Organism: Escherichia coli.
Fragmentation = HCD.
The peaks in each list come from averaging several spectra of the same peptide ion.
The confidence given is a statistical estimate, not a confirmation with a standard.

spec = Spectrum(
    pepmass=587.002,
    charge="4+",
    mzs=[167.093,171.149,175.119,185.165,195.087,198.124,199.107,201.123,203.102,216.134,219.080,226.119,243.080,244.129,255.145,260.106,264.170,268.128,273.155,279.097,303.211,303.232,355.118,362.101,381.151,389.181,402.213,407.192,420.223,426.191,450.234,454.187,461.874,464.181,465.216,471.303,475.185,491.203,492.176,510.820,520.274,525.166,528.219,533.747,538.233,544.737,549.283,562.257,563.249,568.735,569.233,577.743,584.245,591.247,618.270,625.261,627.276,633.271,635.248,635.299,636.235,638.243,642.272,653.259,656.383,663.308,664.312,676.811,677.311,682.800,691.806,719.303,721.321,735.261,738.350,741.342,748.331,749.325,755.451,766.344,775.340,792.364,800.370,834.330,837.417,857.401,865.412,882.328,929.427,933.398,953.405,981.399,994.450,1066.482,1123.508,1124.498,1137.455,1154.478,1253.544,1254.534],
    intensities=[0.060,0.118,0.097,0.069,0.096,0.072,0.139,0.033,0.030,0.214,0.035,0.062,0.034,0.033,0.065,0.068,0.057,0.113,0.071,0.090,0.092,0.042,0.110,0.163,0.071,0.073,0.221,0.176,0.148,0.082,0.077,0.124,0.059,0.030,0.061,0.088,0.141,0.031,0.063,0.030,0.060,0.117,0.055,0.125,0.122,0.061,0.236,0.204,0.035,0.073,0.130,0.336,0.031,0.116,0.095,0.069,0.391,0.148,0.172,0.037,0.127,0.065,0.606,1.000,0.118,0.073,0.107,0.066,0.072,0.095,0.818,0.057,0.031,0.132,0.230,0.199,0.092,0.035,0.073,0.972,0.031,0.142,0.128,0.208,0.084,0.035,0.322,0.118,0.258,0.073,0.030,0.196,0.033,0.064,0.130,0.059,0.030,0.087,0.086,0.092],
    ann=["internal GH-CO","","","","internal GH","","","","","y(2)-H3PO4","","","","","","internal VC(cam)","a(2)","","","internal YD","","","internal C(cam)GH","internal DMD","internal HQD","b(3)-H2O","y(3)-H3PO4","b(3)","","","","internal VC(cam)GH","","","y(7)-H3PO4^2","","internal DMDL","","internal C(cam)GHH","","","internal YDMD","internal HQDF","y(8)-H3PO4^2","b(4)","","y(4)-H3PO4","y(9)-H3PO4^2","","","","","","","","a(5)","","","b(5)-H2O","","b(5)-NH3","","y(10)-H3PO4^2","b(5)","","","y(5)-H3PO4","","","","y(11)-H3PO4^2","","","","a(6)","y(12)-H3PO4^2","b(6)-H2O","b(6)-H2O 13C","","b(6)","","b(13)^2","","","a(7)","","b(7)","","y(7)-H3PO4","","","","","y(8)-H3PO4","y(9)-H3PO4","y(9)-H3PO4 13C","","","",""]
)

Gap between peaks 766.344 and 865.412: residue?
gap=99.068; residue=valine (V); residue mass=99.068

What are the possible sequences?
{"KYDMDLVVC(cam)GHHQDFWS(ph)K": "confident, 99%"}

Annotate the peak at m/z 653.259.
Identity of m/z 653.259: b(5) - the first 5 residues (KYDMD), charge 1+.

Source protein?
Universal stress protein A (uspA, P0AED0), residues 101 to 118.

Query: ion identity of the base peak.
Identity of m/z 653.259: b(5) - the first 5 residues (KYDMD), charge 1+.